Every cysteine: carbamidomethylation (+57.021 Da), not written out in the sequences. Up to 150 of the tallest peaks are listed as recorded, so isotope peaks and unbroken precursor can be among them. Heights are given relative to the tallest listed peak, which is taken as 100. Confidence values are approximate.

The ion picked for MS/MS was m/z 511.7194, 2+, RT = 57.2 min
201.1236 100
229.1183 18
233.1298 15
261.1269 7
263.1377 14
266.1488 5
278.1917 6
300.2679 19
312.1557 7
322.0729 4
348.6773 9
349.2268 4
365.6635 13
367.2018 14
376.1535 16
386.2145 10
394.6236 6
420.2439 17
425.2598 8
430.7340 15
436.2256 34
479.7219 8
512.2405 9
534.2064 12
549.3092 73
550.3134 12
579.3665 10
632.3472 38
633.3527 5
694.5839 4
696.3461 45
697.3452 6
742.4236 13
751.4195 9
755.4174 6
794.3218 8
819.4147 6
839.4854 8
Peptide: DLM[+15.9949]LS[+79.9663]GER[+6.0201] (confident)
Formula: C31[13C]6H66N11O18PS | Calculated mass: 1021.4247 Da | Share of listed intensity explained: 63% | Cleavages seen: 4 of 7 | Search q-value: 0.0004 | From protein: Breast cancer type 1 susceptibility protein (BRCA1, P38398) | Neutral mass: 1021.424 Da
Peak labels: 201.1236 a2; 229.1183 b2; 233.1298 internal LM[+15.9949]-CO; 261.1269 internal LM[+15.9949]; 312.1557 b3-CH4SO; 348.6773 y6-H3PO4^2; 367.2018 y3; 376.1535 b3; 436.2256 y4-H3PO4; 479.7219 parent-CH4SO^2; 534.2064 y4; 549.3092 y5-H3PO4; 550.3134 y5-H3PO4+i; 696.3461 y6-H3PO4; 697.3452 y6-H3PO4+i; 794.3218 y6

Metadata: This sample is of Homo sapiens origin. The sample: strain: Jurkat (CD22BBz CAR clone) co-incubated with NALM6; material: cells; time: 15 min co-incubation; extract: phosphopeptides (TiO2 and Fe-NTA enrichment); fraction: high pH fraction 5. Protease for the digest: trypsin. Acquired on Q Exactive HF-X with HCD.